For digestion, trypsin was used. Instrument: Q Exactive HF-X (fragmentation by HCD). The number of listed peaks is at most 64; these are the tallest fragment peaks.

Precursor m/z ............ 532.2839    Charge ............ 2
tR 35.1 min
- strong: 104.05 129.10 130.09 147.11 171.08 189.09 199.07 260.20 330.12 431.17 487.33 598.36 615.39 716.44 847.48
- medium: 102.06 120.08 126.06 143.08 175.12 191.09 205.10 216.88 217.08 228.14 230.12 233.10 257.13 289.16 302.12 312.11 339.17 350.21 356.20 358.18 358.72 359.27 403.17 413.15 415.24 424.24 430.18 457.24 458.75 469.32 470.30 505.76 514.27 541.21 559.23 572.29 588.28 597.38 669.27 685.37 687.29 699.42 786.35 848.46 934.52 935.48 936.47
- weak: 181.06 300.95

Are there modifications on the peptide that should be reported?
No, nothing to report.

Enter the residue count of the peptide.
A total of 9 residues.

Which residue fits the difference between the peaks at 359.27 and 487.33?
The gap equals 128.06 and corresponds to glutamine (Q), which has a residue mass of 128.06.

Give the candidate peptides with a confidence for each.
{"ESMTQQVIK": "high"}

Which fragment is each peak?
ion	m/z
y6	716.44
y1	147.11
imm(M)	104.05
y5	615.39
y2	260.20
y1-NH3	130.09
y4	487.33
y1-H2O	129.10
y7	847.48
b2-H2O	199.07
b3-H2O	330.12
b4-H2O	431.17
a2	189.09
y5-NH3	598.36
b2	217.08
y3	359.27
b6-H2O	687.29
y4-NH3	470.30
a1	102.06
TQQ internal	358.18
TQQV internal	457.24
TQ internal	230.12
y6-NH3	699.42
MT-CO internal	205.10
b7-H2O	786.35
MT internal	233.10
b5-H2O	559.23
y8	934.52
y6^2	358.72
QV internal	228.14
y7-H2O^2	415.24
y6-NH3^2	350.21
y7^2	424.24
QQV internal	356.20
QQ internal	257.13
y8-H2O^2	458.75

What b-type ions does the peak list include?
b2.